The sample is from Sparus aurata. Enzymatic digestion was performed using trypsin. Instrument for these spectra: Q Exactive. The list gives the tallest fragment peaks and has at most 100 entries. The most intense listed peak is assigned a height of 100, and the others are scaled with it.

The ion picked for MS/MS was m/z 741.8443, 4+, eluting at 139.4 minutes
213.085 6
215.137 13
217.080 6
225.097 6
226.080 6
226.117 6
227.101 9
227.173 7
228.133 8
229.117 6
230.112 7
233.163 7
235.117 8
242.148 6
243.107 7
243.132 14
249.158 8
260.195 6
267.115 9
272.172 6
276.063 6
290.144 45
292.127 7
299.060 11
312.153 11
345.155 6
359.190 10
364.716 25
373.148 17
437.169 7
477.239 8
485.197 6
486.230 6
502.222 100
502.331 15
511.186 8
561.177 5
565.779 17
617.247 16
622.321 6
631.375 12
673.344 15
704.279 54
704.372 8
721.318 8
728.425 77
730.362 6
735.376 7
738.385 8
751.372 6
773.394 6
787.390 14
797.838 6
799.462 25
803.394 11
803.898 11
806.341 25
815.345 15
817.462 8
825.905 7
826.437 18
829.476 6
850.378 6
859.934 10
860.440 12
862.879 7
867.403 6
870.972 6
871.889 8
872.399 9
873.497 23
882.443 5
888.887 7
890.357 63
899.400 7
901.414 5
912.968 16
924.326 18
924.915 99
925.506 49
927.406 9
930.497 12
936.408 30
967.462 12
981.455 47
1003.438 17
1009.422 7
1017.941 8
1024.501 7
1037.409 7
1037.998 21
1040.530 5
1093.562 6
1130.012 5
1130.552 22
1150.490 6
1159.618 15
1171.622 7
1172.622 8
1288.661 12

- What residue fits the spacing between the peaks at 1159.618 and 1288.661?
  They sit 129.043 apart, and that matches glutamate (E) (residue mass 129.043).

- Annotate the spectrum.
  213.085 int(DP)
227.173 int(LL)
229.117 int(LD)
235.117 int(PH)
242.148 int(LQ)
276.063 int(C[Carbamidomethyl]D)
290.144 y2
437.169 y7-NH3²⁺
485.197 y4-NH3
502.222 y4
617.247 y5
673.344 b12²⁺
704.279 y6
787.390 b14²⁺
826.437 b7
867.403 b15²⁺
890.357 y7
924.915 b16²⁺
925.506 b8
927.406 y23³⁺
981.455 b17²⁺
1003.438 y8
1037.998 b18²⁺
1159.618 b10
1288.661 b11

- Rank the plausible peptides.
  * ALDRLQEVPHEGPMC[Carbamidomethyl]DLLWSDPDDR | 99%

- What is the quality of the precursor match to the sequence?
  We calculate m/z 741.8458, so the error is -2.1 ppm.

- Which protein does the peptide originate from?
  Serine/threonine-protein phosphatase (PPP2CA, A0A671XXK9), residues 182 to 206; the same sequence is also encoded elsewhere (other genes: 1).